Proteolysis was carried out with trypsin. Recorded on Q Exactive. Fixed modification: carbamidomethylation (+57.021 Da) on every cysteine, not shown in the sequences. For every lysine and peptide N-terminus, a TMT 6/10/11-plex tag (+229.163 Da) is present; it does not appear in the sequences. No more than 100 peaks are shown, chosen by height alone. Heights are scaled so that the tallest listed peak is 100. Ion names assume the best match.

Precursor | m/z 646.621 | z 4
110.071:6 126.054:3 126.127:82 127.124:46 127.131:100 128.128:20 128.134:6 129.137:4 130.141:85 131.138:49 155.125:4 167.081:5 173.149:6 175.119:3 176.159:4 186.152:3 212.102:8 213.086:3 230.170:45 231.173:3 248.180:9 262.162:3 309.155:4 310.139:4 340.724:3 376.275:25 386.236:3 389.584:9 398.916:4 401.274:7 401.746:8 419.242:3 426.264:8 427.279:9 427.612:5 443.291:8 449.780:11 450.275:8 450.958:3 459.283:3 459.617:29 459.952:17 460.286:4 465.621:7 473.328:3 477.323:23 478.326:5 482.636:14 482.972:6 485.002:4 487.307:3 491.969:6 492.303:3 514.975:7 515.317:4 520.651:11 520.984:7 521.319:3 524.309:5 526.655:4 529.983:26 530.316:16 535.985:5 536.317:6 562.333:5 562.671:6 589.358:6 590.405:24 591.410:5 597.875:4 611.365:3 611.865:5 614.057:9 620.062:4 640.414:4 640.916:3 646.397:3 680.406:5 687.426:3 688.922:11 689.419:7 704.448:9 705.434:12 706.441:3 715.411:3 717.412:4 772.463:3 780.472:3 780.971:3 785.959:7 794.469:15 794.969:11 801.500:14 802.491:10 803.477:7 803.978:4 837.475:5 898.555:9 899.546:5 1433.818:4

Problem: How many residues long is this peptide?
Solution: Number of residues: 17.

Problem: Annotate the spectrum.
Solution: 376.28 (y1), 477.32 (y2), 590.41 (y3), 704.45 (y4), 801.50 (y5), 898.56 (y6), 449.78 (y6++), 443.29 (b2), 837.48 (b6), 419.24 (b6++), 597.88 (b7++), 398.92 (b7+++), 687.43 (y4-NH3), 426.26 (b2-NH3), 262.16 (b3-NH3++), 589.36 (b7-NH3++), 688.92 (b9-H3PO4++), 794.47 (b11-H3PO4++), 309.16 (internal PNP), 230.17 (tag ion), 126.13 (tag reporter), 127.12 (tag reporter), 127.13 (tag reporter), 128.13 (tag reporter), 128.13 (tag reporter), 129.14 (tag reporter), 130.14 (tag reporter), 131.14 (tag reporter), 231.17 (tag ion isotope), 478.33 (y2 isotope), 591.41 (y3 isotope), 689.42 (b9-H3PO4++ isotope), 794.97 (b11-H3PO4++ isotope)

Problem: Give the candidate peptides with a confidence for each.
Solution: GRPPAEKLS[+79.9663]PNPPNLTK
Chance of being right: 99%

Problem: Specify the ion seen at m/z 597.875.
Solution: The peak at m/z 597.875 comes from b7++, that is, the first 7 residues (GRPPAEK), charge 2+.

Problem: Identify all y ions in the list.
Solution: y1, y2, y3, y4, y5 and y6.

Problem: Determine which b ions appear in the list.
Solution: b2, b6 and b7.